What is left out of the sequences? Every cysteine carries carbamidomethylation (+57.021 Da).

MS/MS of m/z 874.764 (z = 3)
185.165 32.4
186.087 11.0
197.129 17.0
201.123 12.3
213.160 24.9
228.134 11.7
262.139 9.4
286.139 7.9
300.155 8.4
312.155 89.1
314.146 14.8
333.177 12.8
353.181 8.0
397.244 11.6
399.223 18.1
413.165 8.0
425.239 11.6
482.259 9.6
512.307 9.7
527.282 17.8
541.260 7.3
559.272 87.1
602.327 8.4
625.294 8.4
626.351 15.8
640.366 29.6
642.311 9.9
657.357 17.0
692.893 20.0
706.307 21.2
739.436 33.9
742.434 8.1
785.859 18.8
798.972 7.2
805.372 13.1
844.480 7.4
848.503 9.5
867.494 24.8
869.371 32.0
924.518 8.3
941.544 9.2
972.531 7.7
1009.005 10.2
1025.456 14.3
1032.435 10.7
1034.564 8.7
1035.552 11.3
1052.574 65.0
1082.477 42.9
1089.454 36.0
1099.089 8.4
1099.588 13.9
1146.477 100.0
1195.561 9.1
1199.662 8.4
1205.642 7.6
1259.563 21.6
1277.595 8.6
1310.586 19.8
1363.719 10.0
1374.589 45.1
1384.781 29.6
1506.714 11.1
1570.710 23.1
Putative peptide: IVGELGAVQGQPVDIGGYYM[Oxidation]PEADK
Conf.: 99%
Modified residues: oxidation on M20
Elemental formula: C116H180N28O39S
Matched intensity: 80%
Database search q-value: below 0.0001
Taxon: Cupriavidus necator
Identified fragments:
- y2, 262.14
- y3, 333.18
- y5, 559.27
- y6, 706.31
- y7, 869.37
- y8, 1032.44
- y9, 1089.45
- y10, 1146.48
- y11, 1259.56
- y12, 1374.59
- y14, 1570.71
- y14++, 785.86
- b2, 213.16
- b4, 399.22
- b5, 512.31
- b7, 640.37
- b8, 739.44
- b9, 867.49
- b10, 924.52
- b11, 1052.57
- b14, 1363.72
- y5-H2O, 541.26
- y6-CH4SO, 642.31
- y7-CH4SO, 805.37
- y9-CH4SO, 1025.46
- y10-CH4SO, 1082.48
- y11-CH4SO, 1195.56
- y12-CH4SO, 1310.59
- y14-CH4SO, 1506.71
- b11-H2O, 1034.56
- b11-NH3, 1035.55
- a2, 185.17
- int(QG), 186.09
- int(PV), 197.13
- int(VQ), 228.13
- int(VGE), 286.14
- int(GEL), 300.16
- int(PVD), 312.16
- int(QGQ), 314.15
- int(PEAD), 413.17
- int(PVDI), 425.24
- int(PVDIG), 482.26

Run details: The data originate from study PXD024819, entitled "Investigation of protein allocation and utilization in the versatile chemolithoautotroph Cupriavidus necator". Derived from Cupriavidus necator H16. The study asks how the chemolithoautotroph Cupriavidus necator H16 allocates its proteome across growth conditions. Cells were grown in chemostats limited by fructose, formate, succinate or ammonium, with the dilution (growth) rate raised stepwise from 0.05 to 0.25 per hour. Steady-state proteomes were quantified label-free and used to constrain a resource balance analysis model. Enzymatic digestion was performed using trypsin. Instrument: Q Exactive HF, HCD.